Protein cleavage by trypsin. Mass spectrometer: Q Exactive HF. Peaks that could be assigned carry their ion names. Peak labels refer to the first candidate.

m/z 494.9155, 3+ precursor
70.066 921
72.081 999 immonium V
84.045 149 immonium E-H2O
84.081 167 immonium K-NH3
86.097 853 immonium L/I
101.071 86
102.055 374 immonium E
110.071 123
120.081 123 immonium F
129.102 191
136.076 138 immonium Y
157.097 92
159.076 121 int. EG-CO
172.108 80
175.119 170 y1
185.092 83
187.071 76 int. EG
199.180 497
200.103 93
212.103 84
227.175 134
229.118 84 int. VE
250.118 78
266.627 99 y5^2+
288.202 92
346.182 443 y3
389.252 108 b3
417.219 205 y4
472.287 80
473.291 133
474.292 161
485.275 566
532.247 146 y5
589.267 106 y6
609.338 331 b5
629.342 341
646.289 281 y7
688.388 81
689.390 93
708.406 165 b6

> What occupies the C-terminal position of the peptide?
Residue: arginine (R).

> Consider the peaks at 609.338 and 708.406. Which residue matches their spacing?
The observed gap, 99.068, agrees with the residue mass of valine (V), 99.068.

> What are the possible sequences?
KFIGYVEGGDAGNR - 99%

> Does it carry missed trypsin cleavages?
Yes: after K1 (1 in all).

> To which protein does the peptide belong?
Large subunit ribosomal protein L7e (CNAG_00656, J9VM66), residues 225 to 238.

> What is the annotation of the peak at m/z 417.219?
Peak at m/z 417.219, assigned y4: the last 4 residues (AGNR), charge 1+.

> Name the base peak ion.
The identity of the m/z 72.081 peak is immonium V: the immonium ion of valine.